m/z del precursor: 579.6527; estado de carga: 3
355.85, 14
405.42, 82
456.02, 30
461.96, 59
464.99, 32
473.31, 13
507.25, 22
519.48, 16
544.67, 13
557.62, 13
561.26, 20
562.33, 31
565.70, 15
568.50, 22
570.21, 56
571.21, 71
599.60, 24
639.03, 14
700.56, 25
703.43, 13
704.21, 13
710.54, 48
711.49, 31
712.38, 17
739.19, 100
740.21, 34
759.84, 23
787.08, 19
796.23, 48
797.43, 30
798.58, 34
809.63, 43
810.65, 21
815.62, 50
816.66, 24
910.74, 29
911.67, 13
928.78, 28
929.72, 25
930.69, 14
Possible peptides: {"HSDSVALVIDTPELLK": 0.99}
Modifications: none | Formula: C77H129N19O26 | Theoretical neutral mass: 1735.9356 Da | Explained intensity: 57% | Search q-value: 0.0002 | Order taken from the database: H1-A6, P12-L15
Assignments: 599.60 (y5); 700.56 (y6); 815.62 (y7); 928.78 (y8); 464.99 (y8++); 571.21 (y10++); 710.54 (b7); 355.85 (b7++); 809.63 (b8); 405.42 (b8++); 461.96 (b9++); 519.48 (b10++); 570.21 (b11++); 796.23 (b15++); 910.74 (y8-H2O); 787.08 (b15-H2O++); 810.65 (b8 iso1); 816.66 (y7 iso1); 911.67 (y8-H2O iso1)

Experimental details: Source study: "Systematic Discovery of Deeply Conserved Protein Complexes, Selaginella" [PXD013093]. The sample under study is from Selaginella moellendorffii. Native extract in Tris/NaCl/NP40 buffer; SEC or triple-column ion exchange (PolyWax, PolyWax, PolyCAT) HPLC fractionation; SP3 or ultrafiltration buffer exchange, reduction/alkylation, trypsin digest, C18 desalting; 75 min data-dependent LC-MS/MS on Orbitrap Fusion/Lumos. Experimental condition: run type: fraction series; material: green tissue; extract: native protein extract, size exclusion chromatography; fraction: SEC fraction 06. The sample was digested using trypsin. Recorded on Orbitrap Fusion Lumos. The fragment scans are low resolution (about ±0.5 m/z).